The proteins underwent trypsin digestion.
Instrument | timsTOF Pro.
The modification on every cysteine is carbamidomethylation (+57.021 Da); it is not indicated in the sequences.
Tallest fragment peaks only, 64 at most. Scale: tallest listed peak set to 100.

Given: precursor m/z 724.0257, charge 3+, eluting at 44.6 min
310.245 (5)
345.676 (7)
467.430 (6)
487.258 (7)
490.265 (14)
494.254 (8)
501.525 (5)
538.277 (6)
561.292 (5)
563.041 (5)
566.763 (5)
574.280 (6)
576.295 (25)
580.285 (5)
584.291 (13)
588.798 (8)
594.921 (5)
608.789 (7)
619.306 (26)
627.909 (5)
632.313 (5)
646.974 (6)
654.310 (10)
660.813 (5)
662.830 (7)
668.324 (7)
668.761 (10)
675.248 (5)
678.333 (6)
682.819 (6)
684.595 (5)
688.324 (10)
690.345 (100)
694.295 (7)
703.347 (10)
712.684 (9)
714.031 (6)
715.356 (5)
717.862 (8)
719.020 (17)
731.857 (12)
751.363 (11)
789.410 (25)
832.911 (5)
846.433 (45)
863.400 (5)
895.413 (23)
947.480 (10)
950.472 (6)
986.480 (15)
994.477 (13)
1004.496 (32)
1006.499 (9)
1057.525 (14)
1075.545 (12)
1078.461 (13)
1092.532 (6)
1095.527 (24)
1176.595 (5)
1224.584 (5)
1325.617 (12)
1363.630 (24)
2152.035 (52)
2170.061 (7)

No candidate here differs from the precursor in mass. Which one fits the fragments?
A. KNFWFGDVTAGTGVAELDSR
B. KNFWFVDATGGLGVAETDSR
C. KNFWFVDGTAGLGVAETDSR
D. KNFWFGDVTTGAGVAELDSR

A, sequence KNFWFGDVTAGTGVAELDSR. Number of matched b and y ions: 17 for A, 3 for B, 9 for C and 15 for D.

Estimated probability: 0.99
Identified fragments:
690.345	y6
846.433	y8
1004.496	y10
619.306	y5
789.410	y7
576.295	b4
1095.527	b9
1363.630	b13-H2O
895.413	b7
986.480	y10-H2O
490.265	y4
1057.525	y11-H2O
994.477	b8
1075.545	y11
731.857	b14-H2O^2
947.480	y9
654.310	b12-NH3^2
588.798	y12^2
345.676	y6^2
662.830	b12^2
2170.061	precursor
538.277	y11^2
682.819	b13-NH3^2
1176.595	y12
580.285	y12-NH3^2
715.356	y15-H2O^2